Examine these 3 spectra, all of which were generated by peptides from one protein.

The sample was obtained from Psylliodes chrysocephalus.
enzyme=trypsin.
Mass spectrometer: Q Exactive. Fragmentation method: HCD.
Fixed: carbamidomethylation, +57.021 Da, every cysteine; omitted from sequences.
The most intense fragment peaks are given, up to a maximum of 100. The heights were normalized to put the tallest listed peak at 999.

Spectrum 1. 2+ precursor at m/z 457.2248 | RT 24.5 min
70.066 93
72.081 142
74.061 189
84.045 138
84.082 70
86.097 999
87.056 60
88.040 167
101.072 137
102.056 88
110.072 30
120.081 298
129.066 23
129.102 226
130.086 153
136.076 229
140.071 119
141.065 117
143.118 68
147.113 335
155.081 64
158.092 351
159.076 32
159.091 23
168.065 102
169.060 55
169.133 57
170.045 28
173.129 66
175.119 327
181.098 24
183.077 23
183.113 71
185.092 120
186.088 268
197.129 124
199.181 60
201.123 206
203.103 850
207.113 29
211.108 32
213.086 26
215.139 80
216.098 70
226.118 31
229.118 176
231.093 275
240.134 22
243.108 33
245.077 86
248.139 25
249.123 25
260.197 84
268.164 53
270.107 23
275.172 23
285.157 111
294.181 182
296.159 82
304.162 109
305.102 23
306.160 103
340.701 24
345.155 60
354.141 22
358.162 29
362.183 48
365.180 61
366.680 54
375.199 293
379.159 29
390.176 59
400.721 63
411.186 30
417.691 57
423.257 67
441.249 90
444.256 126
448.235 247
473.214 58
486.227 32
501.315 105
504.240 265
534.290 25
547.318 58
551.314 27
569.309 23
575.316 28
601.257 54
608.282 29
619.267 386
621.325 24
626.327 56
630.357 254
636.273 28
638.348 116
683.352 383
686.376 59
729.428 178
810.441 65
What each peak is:
y1: 147.113
y2: 294.181
y3: 441.249
y5: 569.309
y5++: 285.157
y6: 626.327
y7: 683.352
b2: 231.093
y1-H2O: 129.102
y1-NH3: 130.086
y4-NH3++: 248.139
b2-H2O: 213.086
b3-H2O: 270.107
a1: 74.061
a2: 203.103
int. GGA: 186.088
int. GGGA: 243.108
immonium E-H2O: 84.045
immonium K-NH3: 84.082
immonium E: 102.056
immonium F: 120.081
Candidate peptides:
1. TEGGGAFFK - 0.99

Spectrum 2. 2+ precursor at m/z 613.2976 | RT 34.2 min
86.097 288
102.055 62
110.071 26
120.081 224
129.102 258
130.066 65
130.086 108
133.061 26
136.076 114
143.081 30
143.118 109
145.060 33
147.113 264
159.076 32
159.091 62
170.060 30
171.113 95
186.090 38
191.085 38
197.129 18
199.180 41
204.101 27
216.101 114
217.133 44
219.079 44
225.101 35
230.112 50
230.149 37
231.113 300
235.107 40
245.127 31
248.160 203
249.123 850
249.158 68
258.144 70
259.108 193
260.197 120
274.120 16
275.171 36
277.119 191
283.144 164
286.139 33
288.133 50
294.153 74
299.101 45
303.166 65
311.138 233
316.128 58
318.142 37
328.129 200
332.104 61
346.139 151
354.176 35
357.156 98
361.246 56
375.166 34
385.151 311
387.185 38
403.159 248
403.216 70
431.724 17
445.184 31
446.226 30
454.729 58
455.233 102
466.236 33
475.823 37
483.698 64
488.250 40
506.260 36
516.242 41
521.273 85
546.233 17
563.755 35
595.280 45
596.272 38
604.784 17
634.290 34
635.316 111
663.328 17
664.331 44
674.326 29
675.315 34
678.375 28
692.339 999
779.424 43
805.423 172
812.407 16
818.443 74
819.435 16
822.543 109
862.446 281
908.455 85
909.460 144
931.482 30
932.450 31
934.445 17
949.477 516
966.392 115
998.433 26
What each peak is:
y1: 147.113
y2: 248.160
y3: 361.246
y4: 521.273
y5: 635.316
y6: 692.339
y7: 805.423
y7++: 403.216
y8: 862.446
y8++: 431.724
y9: 949.477
b2: 277.119
y1-H2O: 129.102
y1-NH3: 130.086
y2-H2O: 230.149
y6-H2O: 674.326
y6-NH3: 675.315
y9-NH3: 932.450
y9-H2O++: 466.236
b2-H2O: 259.108
b3-H2O: 346.139
b4-H2O: 403.159
b5-H2O: 516.242
a1: 102.055
a2: 249.123
prec-NH3++: 604.784
int. GL-CO: 143.118
int. SG: 145.060
int. GL: 171.113
int. FS: 235.107
int. SGL: 258.144
int. CL: 274.120
int. GNC: 332.104
int. LGNC: 445.184
immonium L/I: 86.097
immonium F: 120.081
Candidate peptides:
1. EFSGLGNCLTK - 0.99

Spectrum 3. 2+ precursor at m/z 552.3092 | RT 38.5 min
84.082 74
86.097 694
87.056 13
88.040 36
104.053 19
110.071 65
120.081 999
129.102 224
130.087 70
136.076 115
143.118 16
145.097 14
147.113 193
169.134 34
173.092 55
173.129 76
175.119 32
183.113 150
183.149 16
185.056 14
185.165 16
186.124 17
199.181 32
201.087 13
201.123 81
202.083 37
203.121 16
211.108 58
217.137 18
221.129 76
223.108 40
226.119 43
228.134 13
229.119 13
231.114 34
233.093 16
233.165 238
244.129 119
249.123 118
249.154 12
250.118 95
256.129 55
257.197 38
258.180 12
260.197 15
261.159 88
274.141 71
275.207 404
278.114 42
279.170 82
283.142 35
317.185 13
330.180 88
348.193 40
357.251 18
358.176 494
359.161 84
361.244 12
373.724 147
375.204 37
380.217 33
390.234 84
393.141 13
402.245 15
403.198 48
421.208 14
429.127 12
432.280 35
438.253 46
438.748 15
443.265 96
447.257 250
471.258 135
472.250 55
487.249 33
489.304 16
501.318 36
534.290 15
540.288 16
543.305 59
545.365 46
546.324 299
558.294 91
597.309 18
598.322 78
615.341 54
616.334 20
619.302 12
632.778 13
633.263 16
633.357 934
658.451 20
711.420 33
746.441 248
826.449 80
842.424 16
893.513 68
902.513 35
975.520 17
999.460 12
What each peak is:
y1: 147.113
y2: 275.207
y3: 390.234
y4: 489.304
y5: 546.324
y6: 633.357
y6++: 317.185
y7: 746.441
y7++: 373.724
y8: 893.513
y8++: 447.257
b2: 211.108
b3: 358.176
b4: 471.258
b5: 558.294
y1-H2O: 129.102
y1-NH3: 130.087
y2-H2O: 257.197
y2-NH3: 258.180
y6-H2O: 615.341
y6-NH3: 616.334
y8-H2O++: 438.253
y8-NH3++: 438.748
b5-H2O: 540.288
b6-H2O: 597.309
a2: 183.113
a3: 330.180
a4: 443.265
prec-H2O++: 543.305
int. LS-CO: 173.129
int. LS: 201.123
int. FL-CO: 233.165
int. DK: 244.129
int. FL: 261.159
int. FLS: 348.193
immonium K-NH3: 84.082
immonium L/I: 86.097
immonium D: 88.040
immonium F: 120.081
Candidate peptides:
1. (-17.03)-QVFLSGVDKK - 0.99
Probably mixed in: SNDELLATLK (2+), giving b2 202.083, y2 260.197, y3 361.244, y4 432.280, y5 545.365, y6 658.451

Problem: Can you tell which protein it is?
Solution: ADP/ATP translocase (PSYICH_LOCUS1589, A0A9P0G7R3).

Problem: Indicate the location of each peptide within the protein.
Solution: QVFLSGVDKK (98-107), EFSGLGNCLTK (154-164), TEGGGAFFK (265-273).

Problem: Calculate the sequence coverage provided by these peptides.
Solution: 30 of 300 amino acid residues (10%).